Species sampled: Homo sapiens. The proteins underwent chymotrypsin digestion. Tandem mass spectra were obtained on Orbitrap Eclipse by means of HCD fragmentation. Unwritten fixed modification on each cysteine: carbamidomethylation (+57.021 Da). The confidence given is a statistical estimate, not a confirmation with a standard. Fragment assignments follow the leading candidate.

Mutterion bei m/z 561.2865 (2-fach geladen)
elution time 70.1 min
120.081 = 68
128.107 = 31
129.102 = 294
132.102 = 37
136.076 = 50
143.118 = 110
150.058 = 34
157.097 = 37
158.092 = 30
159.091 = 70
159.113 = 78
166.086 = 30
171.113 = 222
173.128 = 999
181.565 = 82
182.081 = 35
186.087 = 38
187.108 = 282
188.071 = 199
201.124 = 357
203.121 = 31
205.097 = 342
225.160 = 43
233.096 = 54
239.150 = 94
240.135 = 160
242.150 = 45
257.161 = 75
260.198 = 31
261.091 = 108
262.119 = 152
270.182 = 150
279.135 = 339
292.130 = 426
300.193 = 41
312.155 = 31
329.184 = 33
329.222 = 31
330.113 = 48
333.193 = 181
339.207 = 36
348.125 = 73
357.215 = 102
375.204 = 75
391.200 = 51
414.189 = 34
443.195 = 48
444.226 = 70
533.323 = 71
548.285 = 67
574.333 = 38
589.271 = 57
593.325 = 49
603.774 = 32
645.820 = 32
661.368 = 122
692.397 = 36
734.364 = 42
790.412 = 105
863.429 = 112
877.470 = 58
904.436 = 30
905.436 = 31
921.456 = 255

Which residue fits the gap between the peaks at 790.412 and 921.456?
Observed difference: 131.044. Matching residue: methionine (M). Residue mass: 131.040.

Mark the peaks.
159.091 = imm(W), 173.128 = a2+, 201.124 = b2+, 205.097 = y1+, 329.184 = internal SLQ, 330.113 = internal MES-H2O, 333.193 = y2+, 348.125 = internal MES, 443.195 = b4-H2O+, 444.226 = y3-NH3+, 574.333 = y4+, 661.368 = y5+, 790.412 = y6+, 921.456 = y7+

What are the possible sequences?
TVMESLQKW (confidence 0.99)